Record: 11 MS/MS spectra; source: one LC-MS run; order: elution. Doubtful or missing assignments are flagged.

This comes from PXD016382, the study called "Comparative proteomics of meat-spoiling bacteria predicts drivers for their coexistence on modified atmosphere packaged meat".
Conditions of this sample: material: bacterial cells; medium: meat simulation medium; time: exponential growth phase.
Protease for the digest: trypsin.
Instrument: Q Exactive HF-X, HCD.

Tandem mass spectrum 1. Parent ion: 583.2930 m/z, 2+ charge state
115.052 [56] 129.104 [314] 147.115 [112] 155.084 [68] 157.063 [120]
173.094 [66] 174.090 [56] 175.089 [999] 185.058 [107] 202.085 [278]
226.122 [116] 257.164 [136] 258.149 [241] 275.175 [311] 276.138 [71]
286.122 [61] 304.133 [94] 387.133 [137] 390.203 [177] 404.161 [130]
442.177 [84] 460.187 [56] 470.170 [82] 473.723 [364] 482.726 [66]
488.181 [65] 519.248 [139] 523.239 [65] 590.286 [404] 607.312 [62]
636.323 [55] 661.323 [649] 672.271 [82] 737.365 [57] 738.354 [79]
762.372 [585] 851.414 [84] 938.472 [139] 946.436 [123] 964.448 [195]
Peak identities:
226.122 → b3-H2O
851.414 → y8
155.084 → b2-H2O
173.094 → b2
523.239 → y5
737.365 → y7
636.323 → y6
Rank 1: ATAANTLM[+15.9949]GSGR (0.90)
Modifications: oxidation on M8 | Calculated mass: 1164.5557 Da | Share of listed intensity explained: 7% | Order not shown by the fragments: A1-T2, M8-R12

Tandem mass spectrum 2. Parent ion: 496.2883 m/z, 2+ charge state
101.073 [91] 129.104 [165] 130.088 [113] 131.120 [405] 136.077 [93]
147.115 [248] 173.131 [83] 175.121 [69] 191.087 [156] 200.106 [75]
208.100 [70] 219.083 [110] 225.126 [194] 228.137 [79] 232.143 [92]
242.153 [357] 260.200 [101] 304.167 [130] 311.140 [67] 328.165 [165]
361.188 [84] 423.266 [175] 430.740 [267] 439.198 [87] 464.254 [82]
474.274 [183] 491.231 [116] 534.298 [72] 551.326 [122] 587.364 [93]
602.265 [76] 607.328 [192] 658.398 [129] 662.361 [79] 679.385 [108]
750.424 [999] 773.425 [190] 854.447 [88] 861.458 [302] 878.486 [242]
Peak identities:
750.424 → y6
242.153 → b2
861.458 → y7-NH3
147.115 → y1
878.486 → y7
225.126 → b2-NH3
423.266 → y3
129.104 → y1-H2O
328.165 → internal QAQ
551.326 → y4
491.231 → internal AQQY
130.088 → y1-NH3
679.385 → y5
260.200 → y2
136.077 → Imm-Y
101.073 → Imm-Q
662.361 → y5-NH3
200.106 → internal QA
534.298 → y4-NH3
Rank 1: IQAQQYLK (0.99)
Modifications: none | Calculated mass: 990.5498 Da | Share of listed intensity explained: 58% | Order not shown by the fragments: none
Likely also present: M[+15.9949]ADAIIEGR (2+), giving y1 175.121, b2 219.083, y2 232.143, y3 361.188, y4 474.274, y6 658.398, y7 773.425

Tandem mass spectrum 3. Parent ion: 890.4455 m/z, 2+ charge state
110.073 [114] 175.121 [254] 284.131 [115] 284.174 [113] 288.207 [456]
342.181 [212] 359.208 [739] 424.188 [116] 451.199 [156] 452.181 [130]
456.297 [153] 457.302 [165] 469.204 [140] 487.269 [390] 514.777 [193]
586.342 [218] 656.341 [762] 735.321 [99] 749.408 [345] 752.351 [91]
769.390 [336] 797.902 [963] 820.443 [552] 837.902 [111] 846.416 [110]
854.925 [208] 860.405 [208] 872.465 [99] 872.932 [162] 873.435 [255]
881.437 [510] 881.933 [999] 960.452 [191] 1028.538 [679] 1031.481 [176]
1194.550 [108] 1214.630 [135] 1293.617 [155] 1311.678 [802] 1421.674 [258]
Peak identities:
881.933 → prec-NH3²⁺
797.902 → y14²⁺
1311.678 → y11
656.341 → y11²⁺
359.208 → y3
1028.538 → y9
820.443 → y7
881.437 → prec-H2O²⁺
487.269 → y4
749.408 → y6
769.390 → y13²⁺
1421.674 → b13
175.121 → y1
586.342 → y5
342.181 → y3-NH3
854.925 → y15²⁺
514.777 → y9²⁺
960.452 → b9
1031.481 → b10
451.199 → b5-H2O
1293.617 → b12
469.204 → b5
1214.630 → y10
452.181 → b5-NH3
110.073 → Imm-H
846.416 → y15-NH3²⁺
1194.550 → b11
735.321 → b7-NH3
752.351 → b7
Rank 1: ANGPEPWHAAYVQPSR (0.99)
Modifications: none | Calculated mass: 1778.8489 Da | Share of listed intensity explained: 84% | Order not shown by the fragments: P4-E5, H8-A9, P14-S15

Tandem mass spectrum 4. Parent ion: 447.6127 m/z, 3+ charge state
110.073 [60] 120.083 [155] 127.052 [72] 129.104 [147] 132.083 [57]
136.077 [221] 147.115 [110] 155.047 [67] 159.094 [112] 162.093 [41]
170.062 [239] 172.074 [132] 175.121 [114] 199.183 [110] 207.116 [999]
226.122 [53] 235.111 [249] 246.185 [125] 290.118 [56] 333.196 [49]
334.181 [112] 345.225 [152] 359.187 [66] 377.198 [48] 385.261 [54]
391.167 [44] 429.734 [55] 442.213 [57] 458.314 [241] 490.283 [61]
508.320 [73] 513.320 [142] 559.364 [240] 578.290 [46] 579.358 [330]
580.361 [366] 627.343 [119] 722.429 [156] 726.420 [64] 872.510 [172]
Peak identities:
136.077 → Imm-Y
872.510 → y8
513.320 → y5
175.121 → y1
199.183 → a2
385.261 → y3
Rank 1: LLNKPYVGAPLR (0.90)
Modifications: none | Calculated mass: 1339.7976 Da | Share of listed intensity explained: 14% | Order not shown by the fragments: L1-K4, P5-V7, G8-A9, P10-L11

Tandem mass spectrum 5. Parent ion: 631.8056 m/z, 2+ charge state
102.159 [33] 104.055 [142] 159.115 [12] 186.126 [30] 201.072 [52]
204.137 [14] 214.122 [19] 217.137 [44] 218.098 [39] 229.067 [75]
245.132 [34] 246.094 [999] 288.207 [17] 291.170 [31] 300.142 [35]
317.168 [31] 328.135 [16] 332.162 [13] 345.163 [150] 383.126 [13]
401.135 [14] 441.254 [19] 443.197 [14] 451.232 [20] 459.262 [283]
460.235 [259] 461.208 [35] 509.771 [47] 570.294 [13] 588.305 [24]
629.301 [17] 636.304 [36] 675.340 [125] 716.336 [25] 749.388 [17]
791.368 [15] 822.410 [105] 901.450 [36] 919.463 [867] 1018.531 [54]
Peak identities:
636.304 → y6
749.388 → y7
401.135 → b4
383.126 → b4-H2O
Rank 1: [-17.0265]-QSDSLISTASDR (0.90)
Modifications: cyclisation to pyroglutamate on the N-terminus | Calculated mass: 1261.5786 Da | Share of listed intensity explained: 2% | Order not shown by the fragments: Q1-S4, S7-R12

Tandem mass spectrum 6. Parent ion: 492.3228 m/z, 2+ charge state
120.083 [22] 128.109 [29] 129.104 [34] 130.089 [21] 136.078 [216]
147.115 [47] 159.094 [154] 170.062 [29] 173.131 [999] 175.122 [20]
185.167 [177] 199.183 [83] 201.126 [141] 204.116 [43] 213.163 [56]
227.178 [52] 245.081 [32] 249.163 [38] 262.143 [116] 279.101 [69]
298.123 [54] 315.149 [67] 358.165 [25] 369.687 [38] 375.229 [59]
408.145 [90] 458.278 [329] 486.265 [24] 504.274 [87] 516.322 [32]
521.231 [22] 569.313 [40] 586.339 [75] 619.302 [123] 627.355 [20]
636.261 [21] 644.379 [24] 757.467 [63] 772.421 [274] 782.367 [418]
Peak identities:
199.183 → a2
757.467 → y7
227.178 → b2
147.115 → y1
129.104 → y1-H2O
516.322 → y5
644.379 → y6
130.089 → y1-NH3
627.355 → y6-NH3
Rank 1: LLLQAGIQK (0.90)
Modifications: none | Calculated mass: 982.6175 Da | Share of listed intensity explained: 9% | Order not shown by the fragments: A5-Q8

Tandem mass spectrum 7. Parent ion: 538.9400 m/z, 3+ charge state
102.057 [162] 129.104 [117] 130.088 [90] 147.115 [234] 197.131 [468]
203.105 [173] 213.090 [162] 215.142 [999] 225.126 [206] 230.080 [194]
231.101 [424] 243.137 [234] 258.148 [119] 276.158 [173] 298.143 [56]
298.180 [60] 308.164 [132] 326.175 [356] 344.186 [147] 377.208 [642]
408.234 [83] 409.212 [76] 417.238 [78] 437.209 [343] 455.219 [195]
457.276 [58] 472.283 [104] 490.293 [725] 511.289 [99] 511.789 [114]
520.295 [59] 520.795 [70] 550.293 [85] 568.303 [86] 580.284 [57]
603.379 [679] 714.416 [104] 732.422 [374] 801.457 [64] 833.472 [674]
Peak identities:
147.115 → y1
230.080 → b2
129.104 → y1-H2O
130.088 → y1-NH3
580.284 → y10²⁺
Rank 1: DNILNAYQHAVNDK (0.60)

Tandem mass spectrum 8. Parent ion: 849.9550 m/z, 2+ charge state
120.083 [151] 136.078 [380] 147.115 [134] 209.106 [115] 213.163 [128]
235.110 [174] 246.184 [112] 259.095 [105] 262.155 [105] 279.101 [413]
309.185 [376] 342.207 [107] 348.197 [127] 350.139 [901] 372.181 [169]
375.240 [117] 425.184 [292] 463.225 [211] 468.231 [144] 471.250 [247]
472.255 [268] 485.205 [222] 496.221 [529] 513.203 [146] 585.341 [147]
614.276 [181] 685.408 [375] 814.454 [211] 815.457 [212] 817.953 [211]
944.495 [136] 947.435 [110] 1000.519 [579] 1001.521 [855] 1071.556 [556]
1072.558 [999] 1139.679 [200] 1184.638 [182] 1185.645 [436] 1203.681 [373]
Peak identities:
496.221 → b5
1203.681 → y11
425.184 → b4
817.953 → prec-CH4SO²⁺
1139.679 → y11-CH4SO
614.276 → b12²⁺
147.115 → y1
246.184 → y2
Rank 1: SEAHAPM[+15.9949]STAIDLLVK (0.90)
Modifications: oxidation on M7 | Calculated mass: 1697.8658 Da | Share of listed intensity explained: 18% | Taxon: Leuconostoc gasicomitatum | Order not shown by the fragments: S1-H4, P6-D12

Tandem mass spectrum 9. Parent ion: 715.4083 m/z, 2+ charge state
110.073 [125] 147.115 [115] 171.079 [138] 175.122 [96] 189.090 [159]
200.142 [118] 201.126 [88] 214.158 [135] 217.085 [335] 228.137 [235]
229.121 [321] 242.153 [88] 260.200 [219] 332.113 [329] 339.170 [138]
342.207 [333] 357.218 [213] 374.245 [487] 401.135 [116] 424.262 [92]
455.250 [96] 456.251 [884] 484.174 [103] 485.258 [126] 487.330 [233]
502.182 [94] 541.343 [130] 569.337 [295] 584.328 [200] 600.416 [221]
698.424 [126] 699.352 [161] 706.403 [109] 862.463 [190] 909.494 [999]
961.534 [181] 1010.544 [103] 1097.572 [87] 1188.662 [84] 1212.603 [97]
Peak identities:
260.200 → y2
862.463 → y8
961.534 → y9
339.170 → b3-NH3
214.158 → a2
147.115 → y1
706.403 → prec-H2O²⁺
242.153 → b2
1188.662 → y11
Rank 1: QLNIVSADIDTLK (0.90)
Modifications: none | Calculated mass: 1428.7824 Da | Share of listed intensity explained: 15% | Order not shown by the fragments: Q1-L2, N3-I4, S6-T11

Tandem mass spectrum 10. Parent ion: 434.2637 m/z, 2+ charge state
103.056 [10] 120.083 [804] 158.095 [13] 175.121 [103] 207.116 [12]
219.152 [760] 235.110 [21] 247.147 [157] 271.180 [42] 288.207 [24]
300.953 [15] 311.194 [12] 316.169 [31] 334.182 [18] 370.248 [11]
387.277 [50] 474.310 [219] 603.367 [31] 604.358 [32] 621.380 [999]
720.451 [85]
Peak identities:
621.380 → y5
120.083 → Imm-F
219.152 → a2
474.310 → y4
247.147 → b2
175.121 → y1
720.451 → y6
387.277 → y3
271.180 → y2-NH3
604.358 → y5-NH3
603.367 → y5-H2O
316.169 → internal VFS-H2O
288.207 → y2
235.110 → internal FS
334.182 → internal VFS
158.095 → y1-NH3
311.194 → y5²⁺
207.116 → internal FS-CO
370.248 → y3-NH3
Rank 1: FVFSVLR (0.99)
Modifications: none | Calculated mass: 866.5014 Da | Share of listed intensity explained: 99% | Order not shown by the fragments: none

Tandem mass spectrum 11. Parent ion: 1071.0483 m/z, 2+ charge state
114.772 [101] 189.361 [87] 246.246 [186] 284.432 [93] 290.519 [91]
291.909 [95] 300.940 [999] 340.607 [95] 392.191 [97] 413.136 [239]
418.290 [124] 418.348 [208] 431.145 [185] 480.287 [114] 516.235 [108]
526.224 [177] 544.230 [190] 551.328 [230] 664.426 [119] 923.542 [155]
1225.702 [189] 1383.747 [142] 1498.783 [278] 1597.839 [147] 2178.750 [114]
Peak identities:
1498.783 → y14
413.136 → b4-H2O
551.328 → y5
544.230 → b5
1225.702 → y11
431.145 → b4
526.224 → b5-H2O
1597.839 → y15
1383.747 → y13
480.287 → y4
516.235 → a5
Rank 1: EDADLVDSAADYLVIAGYLK (0.90)
Modifications: none | Calculated mass: 2140.0576 Da | Share of listed intensity explained: 44% | Order not shown by the fragments: E1-D4, S8-A9, A10-I15, G17-K20